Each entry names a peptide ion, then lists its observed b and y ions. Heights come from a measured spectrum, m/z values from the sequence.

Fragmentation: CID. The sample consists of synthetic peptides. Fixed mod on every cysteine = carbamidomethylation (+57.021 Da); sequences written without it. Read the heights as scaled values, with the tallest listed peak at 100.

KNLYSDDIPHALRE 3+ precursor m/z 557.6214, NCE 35
-----
178.618 / 1 = b3++
209.126 / 2 = y3++
243.145 / 2 = b2
260.150 / 1 = b4++
304.162 / 5 = y2
313.174 / 60 = y5++
356.229 / 2 = b3
361.701 / 100 = y6++
417.246 / 12 = y3
418.243 / 88 = y7++
418.693 / 88 = b7++
475.756 / 21 = y8++
488.283 / 39 = y4
519.293 / 5 = b4
523.761 / 2 = b9++
533.270 / 4 = y9++
576.786 / 19 = y10++
592.291 / 9 = b10++
606.325 / 2 = b5
625.342 / 25 = y5
627.809 / 4 = b11++
658.318 / 33 = y11++
684.351 / 1 = b12++
714.859 / 34 = y12++
721.352 / 18 = b6
722.394 / 90 = y6
762.402 / 4 = b13++
771.881 / 96 = y13++
835.478 / 6 = y7
836.378 / 71 = b7
949.463 / 26 = b8
950.505 / 16 = y8
1046.515 / 1 = b9
1065.532 / 2 = y9
1152.564 / 7 = y10
1315.628 / 3 = y11
1428.712 / 1 = y12
-----

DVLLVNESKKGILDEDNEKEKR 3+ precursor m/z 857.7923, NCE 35
-----
303.214 / 40 = y2
328.187 / 58 = b3
345.201 / 1 = y5++
402.222 / 13 = y6++
432.257 / 12 = y3
441.271 / 37 = b4
459.736 / 6 = y7++
524.257 / 32 = y8++
540.339 / 15 = b5
560.352 / 25 = y4
592.338 / 2 = b11++
638.312 / 19 = y10++
648.880 / 3 = b12++
654.382 / 4 = b6
689.394 / 8 = y5
705.422 / 6 = b13++
723.365 / 45 = y12++
762.935 / 33 = b14++
783.425 / 13 = b7
803.437 / 62 = y6
827.457 / 12 = b15++
851.460 / 1 = y14++
870.457 / 10 = b8
884.970 / 47 = b16++
918.464 / 23 = y7
941.991 / 5 = b17++
998.552 / 6 = b9
1006.513 / 11 = b18++
1047.506 / 52 = y8
1070.560 / 5 = b19++
1126.647 / 100 = b10
1162.533 / 36 = y9
1183.668 / 3 = b11
1199.129 / 17 = b21++
1228.671 / 1 = y21++
1275.618 / 20 = y10
1296.752 / 4 = b12
1388.702 / 2 = y11
1409.836 / 3 = b13
1445.723 / 15 = y12
1524.863 / 8 = b14
1573.818 / 5 = y13
1653.906 / 1 = b15
1701.913 / 1 = y14
1768.933 / 2 = b16
1788.945 / 1 = y15
1917.988 / 1 = y16
-----

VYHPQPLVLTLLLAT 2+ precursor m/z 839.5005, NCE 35
-----
263.139 / 1 = b2
304.187 / 1 = y3
400.198 / 1 = b3
417.271 / 1 = y4
418.227 / 1 = b7++
497.251 / 1 = b4
524.303 / 1 = b9++
530.355 / 1 = y5
574.827 / 2 = b10++
625.309 / 4 = b5
631.369 / 13 = b11++
631.403 / 13 = y6
687.911 / 59 = b12++
722.362 / 3 = b6
744.453 / 42 = b13++
744.487 / 42 = y7
779.971 / 100 = b14++
789.966 / 1 = y14++
843.555 / 1 = y8
934.515 / 4 = b8
1047.599 / 4 = b9
1053.692 / 1 = y10
1148.646 / 1 = b10
1181.750 / 1 = y11
1261.730 / 5 = b11
1278.803 / 1 = y12
1374.814 / 5 = b12
1487.898 / 1 = b13
-----

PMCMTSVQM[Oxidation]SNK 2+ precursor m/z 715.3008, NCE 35
-----
229.101 / 29 = b2
261.156 / 9 = y2
348.188 / 16 = y3
389.131 / 51 = b3
405.195 / 35 = y7++
495.223 / 26 = y4
520.172 / 42 = b4
521.239 / 8 = y9++
601.254 / 61 = y10++
621.219 / 77 = b5
623.282 / 66 = y5
708.251 / 21 = b6
722.350 / 7 = y6
807.320 / 9 = b7
809.382 / 100 = y7
910.430 / 85 = y8
935.378 / 21 = b8
1041.470 / 50 = y9
1082.414 / 11 = b9
1169.446 / 7 = b10
1201.501 / 84 = y10
1283.489 / 29 = b11
1332.542 / 4 = y11
-----

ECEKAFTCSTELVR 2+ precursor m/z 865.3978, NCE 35
-----
274.187 / 1 = y2
290.081 / 2 = b2
387.271 / 9 = y3
419.123 / 3 = b3
483.240 / 2 = y8++
516.314 / 5 = y4
547.218 / 7 = b4
556.774 / 5 = y9++
557.221 / 2 = b9++
617.362 / 7 = y5
618.255 / 16 = b5
656.340 / 28 = y11++
672.266 / 3 = b11++
704.394 / 21 = y6
720.861 / 13 = y12++
728.808 / 5 = b12++
765.324 / 16 = b6
778.342 / 3 = b13++
866.371 / 1 = b7
965.472 / 73 = y8
1026.402 / 2 = b8
1112.541 / 100 = y9
1113.434 / 41 = b9
1183.578 / 94 = y10
1214.482 / 2 = b10
1311.673 / 11 = y11
1343.524 / 5 = b11
1440.715 / 7 = y12
1456.608 / 2 = b12
1555.677 / 7 = b13
-----

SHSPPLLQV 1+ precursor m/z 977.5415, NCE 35
-----
312.130 / 1 = b3
359.229 / 1 = y3
409.183 / 1 = b4
472.313 / 1 = y4
506.236 / 1 = b5
569.366 / 4 = y5
619.320 / 4 = b6
666.419 / 100 = y6
732.404 / 16 = b7
753.451 / 23 = y7
860.462 / 17 = b8
890.509 / 1 = y8
-----

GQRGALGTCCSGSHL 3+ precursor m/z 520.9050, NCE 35
-----
186.087 / 3 = b2
200.109 / 1 = b4++
207.111 / 3 = y4++
250.627 / 2 = y5++
269.161 / 5 = y2
292.169 / 8 = b6++
320.680 / 5 = b7++
330.642 / 14 = y6++
342.188 / 8 = b3
356.193 / 16 = y3
371.204 / 21 = b8++
399.210 / 8 = b4
410.657 / 39 = y7++
413.214 / 33 = y4
451.219 / 36 = b9++
461.181 / 38 = y8++
470.247 / 25 = b5
489.692 / 52 = y9++
500.246 / 87 = y5
531.234 / 4 = b10++
546.234 / 15 = y10++
574.750 / 10 = b11++
581.753 / 8 = y11++
583.331 / 38 = b6
603.261 / 27 = b12++
610.263 / 6 = y12++
640.353 / 33 = b7
646.777 / 6 = b13++
660.277 / 100 = y6
688.314 / 21 = y13++
715.307 / 48 = b14++
741.400 / 18 = b8
752.343 / 3 = y14++
820.308 / 24 = y7
901.431 / 6 = b9
921.355 / 2 = y8
978.377 / 8 = y9
1091.461 / 1 = y10
1219.519 / 1 = y12
-----

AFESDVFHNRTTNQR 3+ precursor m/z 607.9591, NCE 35
-----
175.119 / 1 = y1
209.114 / 1 = y3++
219.113 / 6 = b2
303.178 / 1 = y2
348.155 / 2 = b3
388.212 / 1 = y6++
417.220 / 1 = y3
435.187 / 1 = b4
445.234 / 6 = y7++
467.209 / 1 = b8++
513.763 / 5 = y8++
518.268 / 1 = y4
524.230 / 1 = b9++
550.214 / 2 = b5
587.297 / 14 = y9++
602.281 / 3 = b10++
619.316 / 1 = y5
636.831 / 10 = y10++
649.283 / 1 = b6
652.805 / 1 = b11++
694.345 / 13 = y11++
703.328 / 1 = b12++
737.861 / 53 = y12++
760.350 / 1 = b13++
775.417 / 1 = y6
796.351 / 1 = b7
802.382 / 100 = y13++
824.379 / 1 = b14++
875.916 / 2 = y14++
889.460 / 1 = y7
933.410 / 2 = b8
1026.519 / 1 = y8
1047.453 / 1 = b9
1203.554 / 1 = b10
-----

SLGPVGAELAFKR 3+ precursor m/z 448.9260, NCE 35
-----
152.111 / 1 = y2++
175.119 / 2 = y1
201.123 / 100 = b2
258.145 / 14 = b3
261.163 / 1 = y4++
303.214 / 1 = y2
317.705 / 6 = y5++
355.198 / 1 = b4
382.227 / 48 = y6++
417.745 / 2 = y7++
446.256 / 1 = y8++
450.282 / 1 = y3
454.266 / 1 = b5
495.790 / 4 = y9++
511.287 / 1 = b6
521.319 / 4 = y4
544.317 / 58 = y10++
582.325 / 1 = b7
585.830 / 1 = b12++
629.369 / 11 = y12++
634.404 / 3 = y5
711.367 / 1 = b8
763.446 / 1 = y6
824.451 / 1 = b9
834.483 / 1 = y7
891.505 / 1 = y8
895.488 / 1 = b10
990.573 / 1 = y9
1042.557 / 1 = b11
-----

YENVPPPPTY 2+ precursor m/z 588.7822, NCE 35
-----
182.081 / 63 = y1
283.129 / 12 = y2
293.113 / 23 = b2
380.182 / 26 = y3
407.156 / 14 = b3
477.234 / 17 = y4
506.225 / 23 = b4
574.287 / 27 = y5
603.277 / 6 = b5
671.340 / 5 = y6
700.330 / 59 = b6
770.408 / 8 = y7
797.383 / 7 = b7
884.451 / 14 = y8
894.436 / 10 = b8
995.483 / 100 = b9
1013.494 / 19 = y9
-----

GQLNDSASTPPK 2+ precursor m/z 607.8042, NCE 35
-----
186.087 / 11 = b2
244.166 / 7 = y2
299.171 / 12 = b3
341.218 / 100 = y3
344.187 / 1 = y7++
413.214 / 6 = b4
442.266 / 12 = y4
458.722 / 1 = y9++
515.264 / 23 = y10++
528.241 / 9 = b5
529.298 / 14 = y5
579.293 / 2 = y11++
615.273 / 1 = b6
686.310 / 5 = b7
687.367 / 19 = y7
773.342 / 5 = b8
802.394 / 18 = y8
874.390 / 45 = b9
916.437 / 54 = y9
971.443 / 2 = b10
1029.521 / 54 = y10
1068.496 / 2 = b11
-----